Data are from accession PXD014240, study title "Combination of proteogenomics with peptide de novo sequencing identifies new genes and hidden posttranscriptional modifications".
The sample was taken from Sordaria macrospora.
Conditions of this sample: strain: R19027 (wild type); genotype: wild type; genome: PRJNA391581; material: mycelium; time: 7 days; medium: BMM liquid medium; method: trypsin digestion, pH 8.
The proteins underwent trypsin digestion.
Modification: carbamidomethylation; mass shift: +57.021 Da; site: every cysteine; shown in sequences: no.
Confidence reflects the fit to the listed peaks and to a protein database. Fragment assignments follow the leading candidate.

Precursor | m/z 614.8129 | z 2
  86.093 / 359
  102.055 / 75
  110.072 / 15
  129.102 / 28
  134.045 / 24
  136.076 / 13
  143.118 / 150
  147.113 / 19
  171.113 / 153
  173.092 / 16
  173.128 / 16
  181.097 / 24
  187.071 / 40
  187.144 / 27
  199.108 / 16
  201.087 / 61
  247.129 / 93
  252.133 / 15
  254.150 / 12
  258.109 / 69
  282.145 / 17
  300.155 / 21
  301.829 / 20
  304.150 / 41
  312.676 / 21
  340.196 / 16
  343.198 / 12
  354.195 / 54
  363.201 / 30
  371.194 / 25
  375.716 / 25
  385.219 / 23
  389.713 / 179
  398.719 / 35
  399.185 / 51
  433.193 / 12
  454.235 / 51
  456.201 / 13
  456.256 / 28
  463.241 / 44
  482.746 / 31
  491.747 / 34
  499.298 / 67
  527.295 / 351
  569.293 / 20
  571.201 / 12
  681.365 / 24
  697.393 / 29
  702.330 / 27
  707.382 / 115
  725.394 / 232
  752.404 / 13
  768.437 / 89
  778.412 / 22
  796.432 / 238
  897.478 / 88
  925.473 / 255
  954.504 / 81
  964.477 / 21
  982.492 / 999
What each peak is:
134.045,y1 +D
247.129,y2 +L
304.150,y3 +G
433.193,y4 +E
702.330,y7 +PTA
385.219,b3 +RVE
456.256,b4 +A
527.295,b5 +A
312.676,b6(2+) +P
725.394,b7 +T
363.201,b7(2+)
796.432,b8 +A
398.719,b8(2+)
925.473,b9 +E
463.241,b9(2+)
982.492,b10 +G
491.747,b10(2+)
707.382,b7-H2O
354.195,b7-H2O(2+)
389.713,b8-H2O(2+)
454.235,b9-H2O(2+)
964.477,b10-H2O
482.746,b10-H2O(2+)
499.298,a5
768.437,a8
897.478,a9
954.504,a10
143.118,int GL-CO
171.113,int GL
173.092,int TA
181.097,int PT-H2O
187.071,int EG
199.108,int PT
201.087,int EA
258.109,int AEG
282.145,int VEA-H2O
300.155,int VEA
371.194,int VEAA
399.185,int PTAE
569.293,int PTAEGL
102.055,imm(E)
Top hit: RVEAAPTAEGLD (99%)
Formula: C51H85N15O20
Calculated monoisotopic mass: 1227.6095 Da
Share of listed intensity explained: 85%
From protein: DUF410 domain protein (SMACR_07550, A0A8S8ZUD2)
Taxon: Sordaria macrospora
Observed mass: 1227.611 Da